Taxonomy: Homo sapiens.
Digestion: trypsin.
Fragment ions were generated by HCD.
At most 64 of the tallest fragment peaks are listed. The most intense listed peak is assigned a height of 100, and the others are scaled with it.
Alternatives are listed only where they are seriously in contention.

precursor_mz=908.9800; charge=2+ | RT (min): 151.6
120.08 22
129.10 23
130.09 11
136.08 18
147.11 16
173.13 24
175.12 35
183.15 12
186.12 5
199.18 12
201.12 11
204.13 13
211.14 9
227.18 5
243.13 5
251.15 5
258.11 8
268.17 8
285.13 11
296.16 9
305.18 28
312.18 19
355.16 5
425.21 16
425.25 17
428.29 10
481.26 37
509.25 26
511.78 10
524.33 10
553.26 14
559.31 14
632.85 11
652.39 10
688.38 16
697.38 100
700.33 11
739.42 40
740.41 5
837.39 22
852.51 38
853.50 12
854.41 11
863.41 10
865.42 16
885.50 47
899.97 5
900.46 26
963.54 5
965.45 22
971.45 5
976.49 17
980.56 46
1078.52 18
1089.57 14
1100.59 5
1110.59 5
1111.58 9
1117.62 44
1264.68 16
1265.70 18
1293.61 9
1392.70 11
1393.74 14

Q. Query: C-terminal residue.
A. R = arginine.

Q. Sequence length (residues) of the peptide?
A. 15 residues.

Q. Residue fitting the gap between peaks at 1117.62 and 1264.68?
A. Taking the difference yields 147.06, in agreement with phenylalanine (F), residue mass 147.07.

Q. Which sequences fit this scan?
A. (-17.03)-QALEQFHQLSQVLHR
Certainty: probable

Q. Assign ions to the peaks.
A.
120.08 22 imm. F
129.10 23 ?
130.09 11 ?
136.08 18 ?
147.11 16 ?
173.13 24 internal LS-CO
175.12 35 y1
183.15 12 ?
186.12 5 ?
199.18 12 ?
201.12 11 internal LS
204.13 13 ?
211.14 9 ?
227.18 5 ?
243.13 5 internal LE
251.15 5 internal LH
258.11 8 internal EQ
268.17 8 a3
285.13 11 internal FH
296.16 9 b3
305.18 28 ?
312.18 19 y2
355.16 5 ?
425.21 16 b4
425.25 17 ?
428.29 10 ?
481.26 37 ?
509.25 26 ?
511.78 10 ?
524.33 10 y4
553.26 14 b5
559.31 14 y9++
632.85 11 y10++
652.39 10 y5
688.38 16 y11-NH3++
697.38 100 ?
700.33 11 b6
739.42 40 y6
740.41 5 ?
837.39 22 b7
852.51 38 y7
853.50 12 ?
854.41 11 ?
863.41 10 ?
865.42 16 ?
885.50 47 ?
899.97 5 p-H2O++
900.46 26 p-NH3++
963.54 5 y8-NH3
965.45 22 b8
971.45 5 ?
976.49 17 ?
980.56 46 y8
1078.52 18 b9
1089.57 14 ?
1100.59 5 y9-NH3
1110.59 5 ?
1111.58 9 ?
1117.62 44 y9
1264.68 16 y10
1265.70 18 ?
1293.61 9 b11
1392.70 11 b12
1393.74 14 ?

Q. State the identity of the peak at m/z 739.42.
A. The signal at m/z 739.42 corresponds to y6, namely the last 6 residues (SQVLHR), charge 1+.

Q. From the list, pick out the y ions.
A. y1, y2, y4, y5, y6, y7, y8, y9 and y10.

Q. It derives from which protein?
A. Anaphase-promoting complex subunit 2 (ANAPC2, Q9UJX6), residues 235 to 249.